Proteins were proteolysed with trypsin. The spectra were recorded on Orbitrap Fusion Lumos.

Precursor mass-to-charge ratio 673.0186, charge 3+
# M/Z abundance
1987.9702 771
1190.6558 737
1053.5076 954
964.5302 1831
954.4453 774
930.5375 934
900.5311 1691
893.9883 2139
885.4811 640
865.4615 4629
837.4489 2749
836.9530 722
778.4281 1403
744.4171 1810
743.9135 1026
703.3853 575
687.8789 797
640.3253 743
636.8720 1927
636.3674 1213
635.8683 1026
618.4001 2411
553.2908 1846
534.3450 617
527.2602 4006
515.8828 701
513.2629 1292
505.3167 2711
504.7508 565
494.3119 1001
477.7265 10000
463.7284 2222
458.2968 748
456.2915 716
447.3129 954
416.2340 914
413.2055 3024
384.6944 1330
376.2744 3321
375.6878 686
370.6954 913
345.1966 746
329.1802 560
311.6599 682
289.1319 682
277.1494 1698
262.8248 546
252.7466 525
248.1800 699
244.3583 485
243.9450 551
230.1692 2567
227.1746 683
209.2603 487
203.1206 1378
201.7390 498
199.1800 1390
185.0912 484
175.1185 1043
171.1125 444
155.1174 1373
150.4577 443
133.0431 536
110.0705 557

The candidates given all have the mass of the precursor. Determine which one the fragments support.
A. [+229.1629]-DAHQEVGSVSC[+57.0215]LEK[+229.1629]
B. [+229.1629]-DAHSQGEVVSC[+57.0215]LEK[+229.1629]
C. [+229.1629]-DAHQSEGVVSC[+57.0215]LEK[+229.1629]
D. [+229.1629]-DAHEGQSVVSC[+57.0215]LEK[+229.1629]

Answer: B
Looking at matched b and y ions, we get 12 for A, 17 for B, 15 for C and 14 for D.

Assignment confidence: secure
Ions assigned: 110.07 (H immonium), 133.04 (C(cam) immonium), 230.17 (cleaved tag), 277.15 (b3++), 311.66 (b4-H2O++), 345.20 (b1), 375.69 (b5-H2O++), 376.27 (y1), 384.69 (b5++), 413.21 (b6++), 416.23 (b2), 477.73 (b7++), 505.32 (y2), 527.26 (b8++), 553.29 (b3), 618.40 (y3), 640.33 (b4), 778.43 (y4), 865.46 (y5), 954.45 (b7), 964.53 (y6), 1053.51 (b8)